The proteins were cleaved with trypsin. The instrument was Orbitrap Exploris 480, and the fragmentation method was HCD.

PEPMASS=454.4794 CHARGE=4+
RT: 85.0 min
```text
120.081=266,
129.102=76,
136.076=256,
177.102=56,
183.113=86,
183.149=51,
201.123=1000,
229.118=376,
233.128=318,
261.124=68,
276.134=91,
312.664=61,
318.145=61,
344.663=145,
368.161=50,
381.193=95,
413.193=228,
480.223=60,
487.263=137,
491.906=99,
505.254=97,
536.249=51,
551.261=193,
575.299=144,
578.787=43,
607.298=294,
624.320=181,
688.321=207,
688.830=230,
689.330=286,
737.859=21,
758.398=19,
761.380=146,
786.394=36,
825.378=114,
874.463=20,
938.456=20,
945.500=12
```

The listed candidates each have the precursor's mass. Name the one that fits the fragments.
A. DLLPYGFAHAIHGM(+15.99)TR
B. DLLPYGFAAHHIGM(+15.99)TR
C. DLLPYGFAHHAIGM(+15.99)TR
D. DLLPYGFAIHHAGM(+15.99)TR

The answer is DLLPYGFAIHHAGM(+15.99)TR, option D. Matched b and y ions: 8 for A, 8 for B, 8 for C and 14 for D.

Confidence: 0.99
Assignments: 120.081 immonium F; 136.076 immonium Y; 201.123 a2; 229.118 b2; 233.128 internal PY-CO; 261.124 internal PY; 276.134 y5++; 312.664 y6-CH4SO++; 318.145 internal PYG; 344.663 y6++; 368.161 internal YGF; 381.193 y7-CH4SO++; 413.193 y7++; 480.223 y4; 487.263 y5-CH4SO; 491.906 y13+++; 505.254 y9++; 536.249 internal PYGFA; 551.261 y5; 575.299 y11-CH4SO++; 578.787 y10++; 607.298 y11++; 624.320 y6-CH4SO; 688.321 y6; 688.830 y12++; 689.330 y12++ isotope; 761.380 y7-CH4SO; 825.378 y7; 874.463 y8-CH4SO; 938.456 y8; 945.500 y9-CH4SO